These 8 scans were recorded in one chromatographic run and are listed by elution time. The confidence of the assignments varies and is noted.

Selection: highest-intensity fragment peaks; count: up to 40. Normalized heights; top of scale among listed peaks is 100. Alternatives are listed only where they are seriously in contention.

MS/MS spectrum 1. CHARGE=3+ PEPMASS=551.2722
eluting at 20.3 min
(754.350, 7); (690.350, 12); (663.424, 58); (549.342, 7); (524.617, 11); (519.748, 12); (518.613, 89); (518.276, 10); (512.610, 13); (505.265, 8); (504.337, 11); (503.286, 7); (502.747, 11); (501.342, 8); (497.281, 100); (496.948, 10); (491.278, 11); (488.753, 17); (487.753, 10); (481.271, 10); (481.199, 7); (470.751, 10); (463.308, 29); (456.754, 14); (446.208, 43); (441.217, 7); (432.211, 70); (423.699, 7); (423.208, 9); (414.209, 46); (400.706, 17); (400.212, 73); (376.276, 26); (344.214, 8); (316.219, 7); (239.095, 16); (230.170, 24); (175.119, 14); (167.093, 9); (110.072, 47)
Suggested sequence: [+229.1629]-NHS[+79.9663]M[+15.9949]GHISSK[+229.1629] [99%]
Fragment ions: 376.276 y1; 463.308 y2; 663.424 y4; 344.214 b1; 481.271 b2; 754.350 b5-H3PO4; 446.208 b6-H3PO4++; 502.747 b7-H3PO4++; 316.219 a1; 518.613 precursor-H3PO4+++; 110.072 immonium H; 230.170 cleaved tag

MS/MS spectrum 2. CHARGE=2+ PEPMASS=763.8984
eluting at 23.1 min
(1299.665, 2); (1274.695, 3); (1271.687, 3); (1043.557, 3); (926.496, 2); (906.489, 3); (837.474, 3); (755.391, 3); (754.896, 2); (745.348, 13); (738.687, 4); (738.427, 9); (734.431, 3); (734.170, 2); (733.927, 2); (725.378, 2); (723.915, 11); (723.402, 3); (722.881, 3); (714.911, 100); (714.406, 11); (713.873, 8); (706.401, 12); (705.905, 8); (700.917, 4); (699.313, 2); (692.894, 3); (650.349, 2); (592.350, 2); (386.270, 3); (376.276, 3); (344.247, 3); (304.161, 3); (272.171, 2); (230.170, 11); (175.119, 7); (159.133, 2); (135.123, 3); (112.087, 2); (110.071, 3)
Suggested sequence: [+229.1629]-RHS[+79.9663]LSC[+57.0215]TK[+229.1629] [90%] / [+229.1629]-RHSLS[+79.9663]C[+57.0215]TK[+229.1629] [5%]
The fragments leave the site open.
Fragment ions (first sequence): 376.276 y1; 837.474 y5; 386.270 b1; 906.489 y6-H3PO4; 1043.557 y7-H3PO4; 592.350 b3-H3PO4; 714.911 precursor-H3PO4++; 754.896 precursor-H2O++; 755.391 precursor-NH3++; 110.071 immonium H; 112.087 immonium R-NH3; 230.170 cleaved tag

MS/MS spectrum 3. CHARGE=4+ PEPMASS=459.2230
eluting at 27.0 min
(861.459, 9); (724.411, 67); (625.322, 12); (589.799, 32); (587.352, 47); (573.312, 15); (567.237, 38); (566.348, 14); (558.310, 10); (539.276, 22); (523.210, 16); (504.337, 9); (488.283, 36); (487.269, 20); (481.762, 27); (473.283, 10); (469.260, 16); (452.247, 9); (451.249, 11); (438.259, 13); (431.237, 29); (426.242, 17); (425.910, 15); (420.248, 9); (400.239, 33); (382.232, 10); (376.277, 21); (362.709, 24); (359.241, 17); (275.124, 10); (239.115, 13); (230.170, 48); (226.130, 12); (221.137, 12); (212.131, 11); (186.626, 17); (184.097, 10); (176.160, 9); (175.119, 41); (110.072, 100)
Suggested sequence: [+229.1629]-S[+79.9663]TSATDTHHVELAR [85%] / [+229.1629]-ST[+79.9663]SATDTHHVELAR [10%]
The fragments leave the site open.
Fragment ions (first sequence): 175.119 y1; 359.241 y3; 488.283 y4; 587.352 y5; 724.411 y6; 362.709 y6++; 431.237 y7++; 481.762 y8++; 539.276 y9++; 589.799 y10++; 625.322 y11++; 400.239 b2-H3PO4; 487.269 b3-H3PO4; 567.237 b3-H2O; 558.310 b4-H3PO4; 239.115 internal TH; 275.124 internal HH; 110.072 immonium H; 230.170 cleaved tag

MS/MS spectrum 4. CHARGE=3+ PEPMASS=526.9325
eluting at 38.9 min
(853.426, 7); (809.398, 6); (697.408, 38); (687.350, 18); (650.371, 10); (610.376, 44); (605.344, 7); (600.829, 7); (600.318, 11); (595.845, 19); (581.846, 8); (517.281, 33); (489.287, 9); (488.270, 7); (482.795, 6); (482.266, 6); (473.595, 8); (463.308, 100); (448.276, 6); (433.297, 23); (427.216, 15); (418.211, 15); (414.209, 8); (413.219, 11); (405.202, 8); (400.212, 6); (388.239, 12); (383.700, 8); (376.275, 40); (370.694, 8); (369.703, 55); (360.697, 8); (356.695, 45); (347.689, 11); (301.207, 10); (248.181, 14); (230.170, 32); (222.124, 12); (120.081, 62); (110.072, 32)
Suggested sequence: [+229.1629]-ASETS[+79.9663]PSFSK[+229.1629] [65%] / [+229.1629]-ASET[+79.9663]SPSFSK[+229.1629] [30%]
The fragments leave the site open.
Fragment ions (first sequence): 376.275 y1; 463.308 y2; 610.376 y3; 697.408 y4; 301.207 b1; 388.239 b2; 517.281 b3; 600.318 b4-H2O; 687.350 b5-H3PO4; 489.287 a3; 120.081 immonium F; 230.170 cleaved tag

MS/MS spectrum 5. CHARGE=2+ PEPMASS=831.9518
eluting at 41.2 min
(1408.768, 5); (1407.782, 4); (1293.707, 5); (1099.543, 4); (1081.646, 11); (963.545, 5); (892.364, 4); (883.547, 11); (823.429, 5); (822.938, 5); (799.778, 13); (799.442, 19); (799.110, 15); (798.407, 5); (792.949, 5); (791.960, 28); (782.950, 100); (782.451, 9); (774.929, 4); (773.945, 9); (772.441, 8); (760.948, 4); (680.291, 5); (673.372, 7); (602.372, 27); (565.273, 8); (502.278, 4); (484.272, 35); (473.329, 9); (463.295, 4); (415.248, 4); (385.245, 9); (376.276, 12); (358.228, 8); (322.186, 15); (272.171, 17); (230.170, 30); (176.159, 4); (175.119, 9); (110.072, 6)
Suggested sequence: [+229.1629]-QGS[+79.9663]PTPALPEK[+229.1629] [85%] / another sequence or form [15%]
Fragment ions: 376.276 y1; 602.372 y3; 883.547 y6; 1081.646 y8; 358.228 b1; 415.248 b2; 484.272 b3-H3PO4; 963.545 b8-H3PO4; 822.938 precursor-H2O++; 823.429 precursor-NH3++; 230.170 cleaved tag
Probable co-eluting peptide: [+229.1629]-ESVQVPDDQDFR, charge 2, m/z 832.41; its peaks: 175.119 y1; 322.186 y2; 565.273 y4; 673.372 b4; 772.441 b5; 1099.543 b8

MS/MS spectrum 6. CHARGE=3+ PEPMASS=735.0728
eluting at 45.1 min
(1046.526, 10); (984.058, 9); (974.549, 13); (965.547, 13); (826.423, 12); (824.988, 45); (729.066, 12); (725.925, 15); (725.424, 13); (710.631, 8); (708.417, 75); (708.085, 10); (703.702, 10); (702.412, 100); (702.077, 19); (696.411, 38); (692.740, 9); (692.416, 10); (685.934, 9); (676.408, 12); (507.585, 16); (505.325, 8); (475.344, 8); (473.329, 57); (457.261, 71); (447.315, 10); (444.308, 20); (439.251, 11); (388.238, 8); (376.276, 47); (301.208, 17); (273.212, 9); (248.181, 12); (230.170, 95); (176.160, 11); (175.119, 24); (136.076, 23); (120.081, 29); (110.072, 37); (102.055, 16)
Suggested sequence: [+229.1629]-ASS[+79.9663]PSLFSTEGK[+229.1629]PK[+229.1629] [98%]
Fragment ions: 376.276 y1; 473.329 y2; 444.308 y4++; 676.408 y8++; 824.988 y11++; 301.208 b1; 388.238 b2; 457.261 b3-H3PO4; 273.212 a1; 702.412 precursor-H3PO4+++; 729.066 precursor-H2O+++; 102.055 immonium E; 120.081 immonium F; 230.170 cleaved tag

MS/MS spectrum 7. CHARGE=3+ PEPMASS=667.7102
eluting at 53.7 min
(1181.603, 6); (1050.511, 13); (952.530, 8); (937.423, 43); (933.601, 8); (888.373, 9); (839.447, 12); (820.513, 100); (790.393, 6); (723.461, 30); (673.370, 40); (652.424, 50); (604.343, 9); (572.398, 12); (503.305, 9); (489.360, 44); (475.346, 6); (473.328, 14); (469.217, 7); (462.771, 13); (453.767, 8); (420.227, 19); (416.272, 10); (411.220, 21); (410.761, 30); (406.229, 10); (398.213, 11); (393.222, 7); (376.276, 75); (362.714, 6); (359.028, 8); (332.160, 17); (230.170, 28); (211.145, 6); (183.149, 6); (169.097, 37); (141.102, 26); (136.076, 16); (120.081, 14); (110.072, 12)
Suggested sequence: [+229.1629]-SVSTS[+79.9663]PSILPAYLK[+229.1629] [95%]
Fragment ions: 376.276 y1; 489.360 y2; 652.424 y3; 723.461 y4; 820.513 y5; 410.761 y5++; 933.601 y6; 416.272 b2; 503.305 b3; 1181.603 b9; 673.370 b5-H3PO4; 937.423 b7-H2O; 1050.511 b8-H2O; 141.102 internal PA-CO; 169.097 internal PA; 183.149 internal LP-CO; 211.145 internal LP; 332.160 internal PAY; 136.076 immonium Y; 230.170 cleaved tag

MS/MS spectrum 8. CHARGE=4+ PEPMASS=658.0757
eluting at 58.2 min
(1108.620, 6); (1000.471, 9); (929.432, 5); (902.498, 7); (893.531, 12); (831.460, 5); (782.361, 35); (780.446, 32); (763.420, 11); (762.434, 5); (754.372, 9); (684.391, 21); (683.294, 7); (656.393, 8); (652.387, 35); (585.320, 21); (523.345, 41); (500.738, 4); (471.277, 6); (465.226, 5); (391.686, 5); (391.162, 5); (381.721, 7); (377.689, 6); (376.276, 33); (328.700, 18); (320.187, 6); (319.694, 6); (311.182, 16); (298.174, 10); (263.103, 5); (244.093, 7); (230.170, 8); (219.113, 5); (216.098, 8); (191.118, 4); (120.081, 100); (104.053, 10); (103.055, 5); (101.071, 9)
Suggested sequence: [+229.1629]-ATS[+79.9663]NVFAMFDQSQIQEFK[+229.1629] [60%] / [+229.1629]-AT[+79.9663]SNVFAMFDQSQIQEFK[+229.1629] [35%]
The fragments leave the site open.
Fragment ions (first sequence): 376.276 y1; 523.345 y2; 652.387 y3; 780.446 y4; 893.531 y5; 1108.620 y7; 683.294 b4; 782.361 b5; 929.432 b6; 1000.471 b7; 762.434 y4-H2O; 763.420 y4-NH3; 381.721 y4-H2O++; 471.277 b3-H3PO4; 585.320 b4-H3PO4; 684.391 b5-H3PO4; 831.460 b6-H3PO4; 902.498 b7-H3PO4; 754.372 a5; 191.118 internal FA-CO; 216.098 internal QS; 219.113 internal FA; 244.093 internal DQ; 263.103 internal FD; 391.162 internal FDQ; 101.071 immonium Q; 104.053 immonium M; 120.081 immonium F; 230.170 cleaved tag

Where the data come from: The sample was taken from Mus musculus. Experimental condition: material: liver; extract: phosphopeptides (IMAC enrichment). The enzyme used for digestion was trypsin. For these measurements the instrument was Q Exactive Plus and fragmentation was done by HCD.